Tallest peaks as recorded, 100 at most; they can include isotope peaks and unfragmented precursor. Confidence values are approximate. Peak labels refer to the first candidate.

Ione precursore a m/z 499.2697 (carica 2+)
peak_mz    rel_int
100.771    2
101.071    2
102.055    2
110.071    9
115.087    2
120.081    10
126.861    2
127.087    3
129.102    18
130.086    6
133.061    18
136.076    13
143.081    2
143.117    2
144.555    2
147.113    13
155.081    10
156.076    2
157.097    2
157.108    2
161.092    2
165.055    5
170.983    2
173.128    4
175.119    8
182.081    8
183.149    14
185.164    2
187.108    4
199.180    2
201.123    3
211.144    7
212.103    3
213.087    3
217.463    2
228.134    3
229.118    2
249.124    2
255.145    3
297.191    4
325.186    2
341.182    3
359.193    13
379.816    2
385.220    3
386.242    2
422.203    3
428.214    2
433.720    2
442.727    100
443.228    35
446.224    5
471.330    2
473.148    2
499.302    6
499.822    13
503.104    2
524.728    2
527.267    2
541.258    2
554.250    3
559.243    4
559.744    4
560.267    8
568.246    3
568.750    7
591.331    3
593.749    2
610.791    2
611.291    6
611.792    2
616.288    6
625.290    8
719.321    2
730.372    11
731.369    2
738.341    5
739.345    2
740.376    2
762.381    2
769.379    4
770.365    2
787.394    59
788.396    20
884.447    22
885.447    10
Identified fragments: 147.113 y1, 359.193 y3, 446.224 y4, 560.267 y5, 730.372 y7, 787.394 y8, 884.447 y9, 442.727 y9^2, 211.144 b2, 325.186 b4, 129.102 y1-H2O, 130.086 y1-NH3, 341.182 y3-H2O, 428.214 y4-H2O, 769.379 y8-H2O, 770.365 y8-NH3, 433.720 y9-H2O^2, 183.149 a2, 297.191 a4, 127.087 internal PG-CO, 155.081 internal PG, 212.103 internal PGG, 213.087 internal PD, 228.134 internal IN, 443.228 y9^2 isotope, 731.369 y7 isotope, 788.396 y8 isotope, 885.447 y9 isotope
Proposed peptide: LPGGINSPDK
Certainty: very strong, 99%
Lower-ranked matches: n/a
Modified residues: none
Error: +0.8 ppm
Backbone bonds with an ion: 8 of 9
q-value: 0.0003
Protein match: Probable multifunctional mycocerosic acid synthase membrane-associated Mas (mas, I6Y231)
Protein positions: 17-26
Protein's organism: Mycobacterium tuberculosis

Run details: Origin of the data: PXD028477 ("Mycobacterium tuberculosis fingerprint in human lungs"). Species listed for the study: Homo sapiens and Mycobacterium tuberculosis H37Rv. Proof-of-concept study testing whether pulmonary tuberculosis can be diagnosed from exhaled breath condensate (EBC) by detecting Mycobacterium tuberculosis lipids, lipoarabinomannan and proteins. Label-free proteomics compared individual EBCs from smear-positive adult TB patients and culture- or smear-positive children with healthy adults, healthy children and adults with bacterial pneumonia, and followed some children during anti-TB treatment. Conditions of this sample: material: exhaled breath condensate; extract: total protein, trypsin digest. The protein sample was treated with trypsin for digestion. Run on Q Exactive HF-X.